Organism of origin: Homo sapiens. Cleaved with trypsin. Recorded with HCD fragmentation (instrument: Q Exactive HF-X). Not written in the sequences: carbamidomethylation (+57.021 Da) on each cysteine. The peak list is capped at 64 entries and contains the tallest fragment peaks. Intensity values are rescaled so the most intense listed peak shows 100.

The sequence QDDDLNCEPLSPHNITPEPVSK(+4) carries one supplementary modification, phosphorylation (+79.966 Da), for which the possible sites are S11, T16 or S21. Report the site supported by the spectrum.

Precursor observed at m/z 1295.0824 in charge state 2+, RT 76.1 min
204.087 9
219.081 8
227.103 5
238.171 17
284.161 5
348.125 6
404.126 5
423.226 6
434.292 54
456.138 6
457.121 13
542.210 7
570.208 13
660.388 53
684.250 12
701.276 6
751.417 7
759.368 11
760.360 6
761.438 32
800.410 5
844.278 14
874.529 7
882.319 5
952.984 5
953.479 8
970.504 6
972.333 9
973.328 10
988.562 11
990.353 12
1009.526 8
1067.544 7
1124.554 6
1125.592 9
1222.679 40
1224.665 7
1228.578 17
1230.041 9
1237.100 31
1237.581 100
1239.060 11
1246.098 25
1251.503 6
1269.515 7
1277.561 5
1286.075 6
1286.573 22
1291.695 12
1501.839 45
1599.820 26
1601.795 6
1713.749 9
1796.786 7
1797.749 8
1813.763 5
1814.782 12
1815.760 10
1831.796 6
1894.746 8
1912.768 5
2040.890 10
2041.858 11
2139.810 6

Assigned site S11: QDDDLNCEPLS(ph)PHNITPEPVSK(+4). y7 at 761.438, y9 at 988.562 and y11 at 1222.679 will fit S11 but will not fit T16. The observation of y4 at 434.292, y6 at 660.388 and y11 at 1222.679 is consistent with S11 and inconsistent with S21.

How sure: 0.99
Peak labels:
m/z 238.171: y2
m/z 434.292: y4
m/z 660.388: y6
m/z 761.438: y7
m/z 874.529: y8
m/z 988.562: y9
m/z 1222.679: y11
m/z 1599.820: y14
m/z 800.410: y14++
m/z 701.276: b6
m/z 990.353: b8
m/z 1291.695: y12-H3PO4
m/z 1501.839: y14-H3PO4
m/z 751.417: y14-H3PO4++
m/z 952.984: y17-H3PO4++
m/z 1009.526: y18-H3PO4++
m/z 1124.554: y20-H3PO4++
m/z 456.138: b4-H2O
m/z 457.121: b4-NH3
m/z 570.208: b5-NH3
m/z 684.250: b6-NH3
m/z 844.278: b7-NH3
m/z 972.333: b8-H2O
m/z 973.328: b8-NH3
m/z 1269.515: b11-H3PO4
m/z 1831.796: b16-H3PO4
m/z 1246.098: p-H3PO4++
m/z 1286.075: p-H2O++
m/z 1286.573: p-NH3++
m/z 227.103: int EP
m/z 284.161: int PVS
m/z 404.126: int NCE
m/z 423.226: int PEPV
m/z 953.479: y17-H3PO4++ 13C